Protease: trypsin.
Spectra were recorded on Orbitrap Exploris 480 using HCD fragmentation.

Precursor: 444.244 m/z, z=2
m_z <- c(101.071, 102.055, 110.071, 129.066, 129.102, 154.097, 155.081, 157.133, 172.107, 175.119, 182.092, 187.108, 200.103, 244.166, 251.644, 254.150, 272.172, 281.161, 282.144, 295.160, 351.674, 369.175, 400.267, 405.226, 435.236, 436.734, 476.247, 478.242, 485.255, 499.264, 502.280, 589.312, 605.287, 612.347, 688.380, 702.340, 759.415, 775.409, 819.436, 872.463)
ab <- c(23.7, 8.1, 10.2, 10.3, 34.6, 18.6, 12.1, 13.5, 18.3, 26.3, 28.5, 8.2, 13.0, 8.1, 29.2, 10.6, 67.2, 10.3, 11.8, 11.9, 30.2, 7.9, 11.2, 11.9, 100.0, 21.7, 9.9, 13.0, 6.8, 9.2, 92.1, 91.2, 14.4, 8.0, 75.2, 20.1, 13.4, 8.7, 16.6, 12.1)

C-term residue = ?
Arginine (R).

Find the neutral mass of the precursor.
Neutral mass = 2 × (m/z − 1.00728) = 886.473 Da.

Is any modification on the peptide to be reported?
None.

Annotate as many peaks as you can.
175.12 = y(1) | 405.23 = y(3) | 502.28 = y(4) | 251.64 = y(4)^2+ | 589.31 = y(5) | 295.16 = y(5)^2+ | 688.38 = y(6) | 759.42 = y(7) | 200.10 = b(2) | 485.26 = y(4)-17 | 182.09 = b(2)-18 | 281.16 = b(3)-18 | 282.14 = b(3)-17 | 369.18 = b(4)-17 | 101.07 = a(1) | 172.11 = a(2) | 435.24 = prec-18^2+ | 187.11 = internal VS

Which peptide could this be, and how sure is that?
{"QAVSPVMR": 0.99}
Likely also present: GAETTPYLHGTGK/3 at m/z 444.56, with 129.07 = b(2) | 499.26 = y(5) | 612.35 = y(6) | 775.41 = y(7) | 872.46 = y(8)